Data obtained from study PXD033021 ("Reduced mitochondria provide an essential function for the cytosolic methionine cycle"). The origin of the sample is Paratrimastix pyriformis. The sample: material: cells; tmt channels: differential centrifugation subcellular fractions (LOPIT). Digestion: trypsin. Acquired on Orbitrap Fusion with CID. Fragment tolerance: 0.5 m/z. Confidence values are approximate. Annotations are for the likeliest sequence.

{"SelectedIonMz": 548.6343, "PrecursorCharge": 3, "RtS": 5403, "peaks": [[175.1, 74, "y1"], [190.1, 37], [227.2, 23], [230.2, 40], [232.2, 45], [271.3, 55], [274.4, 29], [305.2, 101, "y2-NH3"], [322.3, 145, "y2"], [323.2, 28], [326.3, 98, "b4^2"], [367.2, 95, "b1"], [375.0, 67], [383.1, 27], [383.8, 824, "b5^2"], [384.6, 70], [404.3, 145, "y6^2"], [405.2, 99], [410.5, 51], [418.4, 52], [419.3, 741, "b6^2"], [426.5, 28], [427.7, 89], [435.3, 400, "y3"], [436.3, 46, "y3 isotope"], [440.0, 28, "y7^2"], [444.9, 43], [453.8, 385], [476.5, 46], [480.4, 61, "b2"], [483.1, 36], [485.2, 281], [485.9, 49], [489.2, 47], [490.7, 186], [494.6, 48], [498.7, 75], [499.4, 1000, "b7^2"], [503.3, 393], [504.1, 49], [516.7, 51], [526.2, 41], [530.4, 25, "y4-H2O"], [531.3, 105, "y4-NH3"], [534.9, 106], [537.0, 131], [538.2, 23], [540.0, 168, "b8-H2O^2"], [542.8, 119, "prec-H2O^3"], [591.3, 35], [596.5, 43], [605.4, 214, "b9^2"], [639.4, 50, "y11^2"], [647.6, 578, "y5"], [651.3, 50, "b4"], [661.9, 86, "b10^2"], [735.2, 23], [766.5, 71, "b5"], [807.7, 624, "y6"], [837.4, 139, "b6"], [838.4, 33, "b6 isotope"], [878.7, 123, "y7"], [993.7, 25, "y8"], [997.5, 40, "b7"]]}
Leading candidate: [TMT6plex]-HIGNDAC[Carbamidomethyl]VIIFR [very high, 99%]
PTMs: a TMT 6/10/11-plex tag on the N-terminus and carbamidomethylation on C7
Theoretical neutral mass: 1642.8816 Da
Precursor error: -0.3 ppm
Cleavages seen: 9 of 11
Protein: Phospholipase D3 (PAPYR_9771, A0ABQ8U7I6)
Location: 652-663
Precursor neutral mass: 1642.881 Da
Residues whose order the peaks leave open: G3-N4, V8-I9